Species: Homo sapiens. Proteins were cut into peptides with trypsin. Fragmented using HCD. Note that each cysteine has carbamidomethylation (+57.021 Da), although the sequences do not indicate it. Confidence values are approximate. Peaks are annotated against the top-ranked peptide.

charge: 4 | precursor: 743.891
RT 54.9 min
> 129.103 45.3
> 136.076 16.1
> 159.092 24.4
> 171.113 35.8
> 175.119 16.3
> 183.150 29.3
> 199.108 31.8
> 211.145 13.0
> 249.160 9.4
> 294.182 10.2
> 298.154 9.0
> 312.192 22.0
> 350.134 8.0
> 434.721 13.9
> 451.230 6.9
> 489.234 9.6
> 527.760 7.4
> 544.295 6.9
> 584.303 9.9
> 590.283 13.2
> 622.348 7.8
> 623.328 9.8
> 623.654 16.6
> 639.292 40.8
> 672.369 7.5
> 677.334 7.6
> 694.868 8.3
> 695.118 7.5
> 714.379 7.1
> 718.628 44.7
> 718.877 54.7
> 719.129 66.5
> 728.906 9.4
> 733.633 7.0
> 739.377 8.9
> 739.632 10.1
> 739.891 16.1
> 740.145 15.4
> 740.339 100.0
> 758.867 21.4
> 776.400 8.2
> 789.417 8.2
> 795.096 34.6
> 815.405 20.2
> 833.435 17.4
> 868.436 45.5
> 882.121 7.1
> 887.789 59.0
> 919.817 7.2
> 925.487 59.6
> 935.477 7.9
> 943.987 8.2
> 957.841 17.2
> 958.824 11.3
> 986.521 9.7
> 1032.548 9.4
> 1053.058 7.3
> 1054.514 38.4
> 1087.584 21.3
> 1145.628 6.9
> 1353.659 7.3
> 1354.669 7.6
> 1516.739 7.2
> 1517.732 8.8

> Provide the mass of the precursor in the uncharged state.
In daltons, 2971.535, from (m/z − 1.00728) × 4.

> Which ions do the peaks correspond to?
y1 +R (175.119), y3 +FE (451.230), y5 +GM (639.292), y6 +T (740.339), y7 +K (868.436), y7++ (434.721), y8 +W (1054.514), y8++ (527.760), y9++ +L (584.303), y11 +GE (1353.659), y11++ (677.334), y12 +Y (1516.739), y12++ (758.867), y13++ +I (815.405), y19+++ (795.096), y20+++ +D (833.435), y21+++ +Y (887.789), y22+++ +L (925.487), y23+++ +P (957.841), y23++++ (718.628), b2 +TP (199.108), b3 +L (312.192), b5 +YD (590.283), b9 (1087.584), b9++ (544.295), b11++ +QK (672.369), b12++ +I (728.906), b17++ (1053.058), b3-H2O (294.182), a2 (171.113), p-NH3++++ (739.632), int PL-CO (183.150), int PL (211.145), int YGE (350.134), int PLYD (489.234), Y immonium (136.076), W immonium (159.092), y23++++ isotope (718.877), y23++++ 2nd isotope (719.129), y11 isotope (1354.669), y12 isotope (1517.732)

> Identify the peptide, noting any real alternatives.
TPLYDLRIDQKIYGELWKTGMFER
Confidence: 99%